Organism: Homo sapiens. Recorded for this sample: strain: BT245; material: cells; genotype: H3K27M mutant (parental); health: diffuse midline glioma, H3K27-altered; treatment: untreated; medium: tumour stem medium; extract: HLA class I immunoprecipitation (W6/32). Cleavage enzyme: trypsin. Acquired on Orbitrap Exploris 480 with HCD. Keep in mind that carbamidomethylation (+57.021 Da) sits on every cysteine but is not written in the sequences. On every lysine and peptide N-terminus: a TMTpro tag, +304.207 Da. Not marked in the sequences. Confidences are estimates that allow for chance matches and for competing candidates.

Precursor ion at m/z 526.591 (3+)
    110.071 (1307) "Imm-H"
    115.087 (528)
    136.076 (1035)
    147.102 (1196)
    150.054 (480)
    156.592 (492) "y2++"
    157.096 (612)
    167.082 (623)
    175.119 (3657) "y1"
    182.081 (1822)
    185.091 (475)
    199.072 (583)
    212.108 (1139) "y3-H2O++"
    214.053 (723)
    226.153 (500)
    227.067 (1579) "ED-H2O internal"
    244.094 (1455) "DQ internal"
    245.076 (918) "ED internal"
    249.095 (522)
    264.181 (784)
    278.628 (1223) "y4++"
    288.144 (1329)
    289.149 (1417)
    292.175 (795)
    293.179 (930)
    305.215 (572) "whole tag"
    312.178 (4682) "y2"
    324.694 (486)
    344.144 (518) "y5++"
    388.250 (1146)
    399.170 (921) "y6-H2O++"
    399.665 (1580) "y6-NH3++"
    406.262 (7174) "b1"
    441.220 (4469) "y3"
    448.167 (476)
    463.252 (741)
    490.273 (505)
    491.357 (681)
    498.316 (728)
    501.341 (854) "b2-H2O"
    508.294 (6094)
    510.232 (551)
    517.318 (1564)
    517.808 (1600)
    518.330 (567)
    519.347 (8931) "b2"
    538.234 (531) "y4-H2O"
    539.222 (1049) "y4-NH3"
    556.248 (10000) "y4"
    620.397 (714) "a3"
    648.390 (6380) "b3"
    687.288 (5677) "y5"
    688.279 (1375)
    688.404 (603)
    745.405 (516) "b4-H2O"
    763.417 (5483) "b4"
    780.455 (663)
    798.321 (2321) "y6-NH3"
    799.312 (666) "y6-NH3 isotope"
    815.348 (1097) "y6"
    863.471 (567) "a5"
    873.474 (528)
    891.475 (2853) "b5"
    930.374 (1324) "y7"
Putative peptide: TLEDQMN(+0.98)EHR (confidence 0.99)
Theoretical neutral mass: 1576.7476 Da; Explained intensity: 71%; Protein's organism: Homo sapiens; Order taken from the database: none